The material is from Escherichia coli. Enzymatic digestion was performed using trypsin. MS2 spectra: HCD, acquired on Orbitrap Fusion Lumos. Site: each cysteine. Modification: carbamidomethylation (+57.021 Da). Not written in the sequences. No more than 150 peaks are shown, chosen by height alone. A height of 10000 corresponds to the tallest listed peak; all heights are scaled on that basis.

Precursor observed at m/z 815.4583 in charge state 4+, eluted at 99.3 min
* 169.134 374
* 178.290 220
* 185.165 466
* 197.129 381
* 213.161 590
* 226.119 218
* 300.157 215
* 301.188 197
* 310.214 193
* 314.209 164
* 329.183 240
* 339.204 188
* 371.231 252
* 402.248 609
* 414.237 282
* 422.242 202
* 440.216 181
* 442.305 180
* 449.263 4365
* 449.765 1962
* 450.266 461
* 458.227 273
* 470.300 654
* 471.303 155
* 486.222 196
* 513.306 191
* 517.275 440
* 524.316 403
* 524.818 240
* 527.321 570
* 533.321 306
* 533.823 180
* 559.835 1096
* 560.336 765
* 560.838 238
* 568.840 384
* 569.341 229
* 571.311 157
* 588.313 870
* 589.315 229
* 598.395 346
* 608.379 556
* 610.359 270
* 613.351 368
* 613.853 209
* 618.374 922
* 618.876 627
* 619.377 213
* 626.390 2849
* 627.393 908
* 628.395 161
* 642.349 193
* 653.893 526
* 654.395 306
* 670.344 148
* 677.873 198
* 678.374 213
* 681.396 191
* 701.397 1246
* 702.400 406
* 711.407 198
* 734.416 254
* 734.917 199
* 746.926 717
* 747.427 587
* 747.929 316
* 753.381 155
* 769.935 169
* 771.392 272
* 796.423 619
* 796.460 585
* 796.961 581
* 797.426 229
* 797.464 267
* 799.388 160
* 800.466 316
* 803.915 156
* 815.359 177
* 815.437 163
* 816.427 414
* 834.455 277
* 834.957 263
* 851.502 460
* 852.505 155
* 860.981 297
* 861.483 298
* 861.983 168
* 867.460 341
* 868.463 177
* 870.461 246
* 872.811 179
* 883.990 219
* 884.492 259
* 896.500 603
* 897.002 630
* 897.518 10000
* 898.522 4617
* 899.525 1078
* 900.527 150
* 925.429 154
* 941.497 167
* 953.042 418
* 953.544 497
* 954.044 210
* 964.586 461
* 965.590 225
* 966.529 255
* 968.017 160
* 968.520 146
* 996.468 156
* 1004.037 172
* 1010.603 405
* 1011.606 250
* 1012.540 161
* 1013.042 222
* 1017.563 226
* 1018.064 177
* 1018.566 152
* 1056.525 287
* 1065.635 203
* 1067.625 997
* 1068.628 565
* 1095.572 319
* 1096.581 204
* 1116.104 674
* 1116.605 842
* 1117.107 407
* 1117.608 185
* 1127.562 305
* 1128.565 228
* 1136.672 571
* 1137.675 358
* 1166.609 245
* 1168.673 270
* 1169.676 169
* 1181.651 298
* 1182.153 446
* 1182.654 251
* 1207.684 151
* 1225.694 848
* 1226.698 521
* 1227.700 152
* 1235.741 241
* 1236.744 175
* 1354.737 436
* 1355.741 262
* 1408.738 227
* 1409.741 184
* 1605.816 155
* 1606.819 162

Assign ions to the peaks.
402.25 → y4
517.28 → y5 +D
588.31 → y6 +A
701.40 → y7 +I
800.47 → y8 +V
897.52 → y9 +P
449.26 → y9 2+
1010.60 → y10 +I
1067.63 → y11 +G
1168.67 → y12 +T
1225.69 → y13 +G
613.35 → y13 2+
1354.74 → y14 +E
677.87 → y14 2+
734.42 → y15 2+ +L
769.94 → y16 2+ +A
834.46 → y17 2+ +E
883.99 → y18 2+ +V
1012.54 → y21 2+ +ADA
213.16 → b2 +IV
314.21 → b3 +T
371.23 → b4 +G
470.30 → b5 +V
527.32 → b6 +G
626.39 → b7 +V
851.50 → b9 +PQ
964.59 → b10 +I
1065.64 → b11 +T
1136.67 → b12 +A
1235.74 → b13 +V
1207.68 → y13-H2O
968.02 → y20-H2O 2+
608.38 → b7-H2O
185.17 → a2
442.31 → a5
598.40 → a7
169.13 → internal VP-CO
197.13 → internal VP
226.12 → internal PQ
300.16 → internal AVE
310.21 → internal IPV
329.18 → internal GTGI
339.20 → internal PQI
414.24 → internal QITA
610.36 → internal PQITAV
449.77 → y9 2+ 13C
450.27 → y9 2+ 13C2
471.30 → b5 13C
589.32 → y6 13C
613.85 → y13 2+ 13C
627.39 → b7 13C
628.40 → b7 13C2
678.37 → y14 2+ 13C
702.40 → y7 13C
734.92 → y15 2+ 13C
834.96 → y17 2+ 13C
852.51 → b9 13C
884.49 → y18 2+ 13C
898.52 → y9 13C
899.53 → y9 13C2
900.53 → y9 13C3
965.59 → b10 13C
968.52 → y20-H2O 2+ 13C
1011.61 → y10 13C
1013.04 → y21 2+ 13C
1068.63 → y11 13C
1137.68 → b12 13C
1169.68 → y12 13C
1226.70 → y13 13C
1227.70 → y13 13C2
1236.74 → b13 13C
1355.74 → y14 13C

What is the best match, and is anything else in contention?
IVTGVGVPQITAVADAVEALEGTGIPVIADGGIR
Probability correct: 99%